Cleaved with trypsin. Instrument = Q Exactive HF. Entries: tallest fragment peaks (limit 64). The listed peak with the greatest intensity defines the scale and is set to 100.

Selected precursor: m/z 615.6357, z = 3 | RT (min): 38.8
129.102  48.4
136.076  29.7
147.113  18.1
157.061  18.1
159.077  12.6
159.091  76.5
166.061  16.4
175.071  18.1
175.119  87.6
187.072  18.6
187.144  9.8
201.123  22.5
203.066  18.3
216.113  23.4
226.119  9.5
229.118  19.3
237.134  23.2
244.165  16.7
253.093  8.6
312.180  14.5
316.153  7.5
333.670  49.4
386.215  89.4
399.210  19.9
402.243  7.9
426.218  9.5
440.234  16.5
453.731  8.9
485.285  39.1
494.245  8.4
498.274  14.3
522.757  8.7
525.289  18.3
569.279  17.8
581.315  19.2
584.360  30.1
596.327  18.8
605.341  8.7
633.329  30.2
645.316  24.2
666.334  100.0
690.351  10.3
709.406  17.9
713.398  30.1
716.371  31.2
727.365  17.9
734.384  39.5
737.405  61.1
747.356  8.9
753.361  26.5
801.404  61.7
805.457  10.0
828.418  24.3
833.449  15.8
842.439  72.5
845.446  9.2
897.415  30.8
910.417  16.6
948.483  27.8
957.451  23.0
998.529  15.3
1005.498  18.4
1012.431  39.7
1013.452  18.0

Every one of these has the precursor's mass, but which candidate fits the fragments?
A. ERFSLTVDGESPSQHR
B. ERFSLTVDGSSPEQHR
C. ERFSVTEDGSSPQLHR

B
Matched ions (b and y): 10 for A, 14 for B and 3 for C.

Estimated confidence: 99%
Fragment annotation:
  175.119 y(1)
  312.180 y(2)
  316.153 internal TVD
  333.670 y(5)++
  440.234 y(3)
  494.245 b(9)-H2O++
  569.279 y(4)
  605.341 a(5)
  633.329 b(5)
  666.334 y(5)
  716.371 b(6)-H2O
  734.384 b(6)
  753.361 y(6)
  805.457 a(7)
  833.449 b(7)
  897.415 y(8)
  948.483 b(8)
  1005.498 b(9)
  1012.431 y(9)
Probable second peptide in the scan: DAGWGVM[Oxidation]VSHR, charge 2, m/z 615.79; its peaks: b(2) 187.072, y(3) 399.210, y(4) 498.274, y(5) 645.316, y(7) 801.404